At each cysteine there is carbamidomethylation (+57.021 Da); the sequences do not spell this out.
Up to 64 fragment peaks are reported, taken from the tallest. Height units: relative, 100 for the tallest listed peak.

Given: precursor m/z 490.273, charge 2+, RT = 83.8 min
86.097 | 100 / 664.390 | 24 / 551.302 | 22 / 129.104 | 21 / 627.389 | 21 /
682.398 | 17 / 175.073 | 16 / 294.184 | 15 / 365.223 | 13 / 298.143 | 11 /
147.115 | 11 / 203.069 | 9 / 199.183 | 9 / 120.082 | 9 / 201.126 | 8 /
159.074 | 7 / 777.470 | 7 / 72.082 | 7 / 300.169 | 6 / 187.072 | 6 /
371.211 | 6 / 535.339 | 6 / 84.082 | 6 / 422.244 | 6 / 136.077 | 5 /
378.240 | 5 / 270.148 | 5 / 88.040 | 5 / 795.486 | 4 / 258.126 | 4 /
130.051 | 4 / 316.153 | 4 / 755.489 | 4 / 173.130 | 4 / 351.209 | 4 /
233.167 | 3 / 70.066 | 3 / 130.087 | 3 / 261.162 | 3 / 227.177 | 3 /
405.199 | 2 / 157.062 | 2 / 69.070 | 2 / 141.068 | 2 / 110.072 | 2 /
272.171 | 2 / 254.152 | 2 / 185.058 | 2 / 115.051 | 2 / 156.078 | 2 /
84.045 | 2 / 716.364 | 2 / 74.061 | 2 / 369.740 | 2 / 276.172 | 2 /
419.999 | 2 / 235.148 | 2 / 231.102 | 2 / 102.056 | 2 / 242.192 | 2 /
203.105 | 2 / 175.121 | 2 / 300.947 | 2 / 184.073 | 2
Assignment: DSIIWAFK
Confidence in the match: 99%
Calculated mass: 978.5175 Da | Matched intensity: 67% | Protein match: Exportin-1 (XPO1, O14980) | Protein positions: 876-883 | Protein's organism: Homo sapiens
Annotated peaks: 147.12 = y1; 294.18 = y2; 365.22 = y3; 551.30 = y4; 664.39 = y5; 777.47 = y6; 203.07 = b2; 316.15 = b3; 129.10 = y1-18; 130.09 = y1-17; 276.17 = y2-18; 185.06 = b2-18; 298.14 = b3-18; 88.04 = a1; 175.07 = a2; 173.13 = SI-28 internal; 199.18 = II-28 internal; 201.13 = SI internal; 227.18 = II internal; 258.13 = WA internal; 371.21 = IWA internal; 405.20 = WAF internal; 84.08 = imm(K-17); 86.10 = imm(L/I); 120.08 = imm(F)

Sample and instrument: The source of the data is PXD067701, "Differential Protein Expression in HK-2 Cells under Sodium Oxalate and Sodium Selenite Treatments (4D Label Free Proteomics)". Derived from Homo sapiens. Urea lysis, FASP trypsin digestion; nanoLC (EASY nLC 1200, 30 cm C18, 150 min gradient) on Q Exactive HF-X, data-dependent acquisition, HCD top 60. enzyme=trypsin. Precursor fragmentation: HCD.